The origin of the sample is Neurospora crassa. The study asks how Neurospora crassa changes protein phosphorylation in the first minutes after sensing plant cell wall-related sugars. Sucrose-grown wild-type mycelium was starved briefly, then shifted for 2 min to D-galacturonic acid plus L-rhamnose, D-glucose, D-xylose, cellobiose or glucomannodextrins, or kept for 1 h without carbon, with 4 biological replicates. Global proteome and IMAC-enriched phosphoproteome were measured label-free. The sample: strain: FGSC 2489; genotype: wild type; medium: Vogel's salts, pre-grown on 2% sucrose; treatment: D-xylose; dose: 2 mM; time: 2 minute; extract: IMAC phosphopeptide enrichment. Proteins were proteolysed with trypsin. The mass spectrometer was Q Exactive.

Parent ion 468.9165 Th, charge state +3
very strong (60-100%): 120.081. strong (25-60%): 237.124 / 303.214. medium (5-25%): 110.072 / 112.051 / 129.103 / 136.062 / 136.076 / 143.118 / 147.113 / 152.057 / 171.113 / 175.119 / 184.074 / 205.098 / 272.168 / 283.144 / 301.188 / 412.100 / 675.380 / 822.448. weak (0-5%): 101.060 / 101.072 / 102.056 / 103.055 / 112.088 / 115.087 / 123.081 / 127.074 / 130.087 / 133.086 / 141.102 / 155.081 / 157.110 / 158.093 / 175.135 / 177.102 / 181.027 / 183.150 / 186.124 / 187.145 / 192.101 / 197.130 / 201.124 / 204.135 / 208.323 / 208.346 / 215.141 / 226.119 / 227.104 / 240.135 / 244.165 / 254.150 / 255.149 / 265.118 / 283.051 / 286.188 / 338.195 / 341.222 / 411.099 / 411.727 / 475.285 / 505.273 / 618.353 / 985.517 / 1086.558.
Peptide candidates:
1) FGITYFGLSDKR isolated at M+1 (90%)
2) KGATFLGS(+79.97)LFKR (5%)
Chemical formula: C66H98N16O18
Backbone bonds with an ion: 9 of 11
Residues whose order the peaks leave open: F1-G2, S9-D10
Annotated peaks for the first candidate:
| m/z | ion |
|---|---|
| 112.088 | R-NH3 immonium |
| 120.081 | F immonium |
| 136.076 | Y immonium |
| 143.118 | GI-CO internal |
| 157.110 | y1-H2O |
| 158.093 | y1-NH3 |
| 171.113 | GI internal |
| 175.119 | y1 |
| 177.102 | a2 |
| 187.145 | IT-CO internal |
| 197.130 | IT-H2O internal |
| 201.124 | LS internal |
| 205.098 | b2 |
| 215.141 | IT internal |
| 237.124 | TY-CO internal |
| 265.118 | TY internal |
| 286.188 | y2-NH3 |
| 303.214 | y2 |
| 338.195 | y6^2+ |
| 411.727 | y7^2+ |
| 505.273 | y4 |
| 618.353 | y5 |
| 675.380 | y6 |
| 822.448 | y7 |
| 985.517 | y8 |
| 1086.558 | y9 |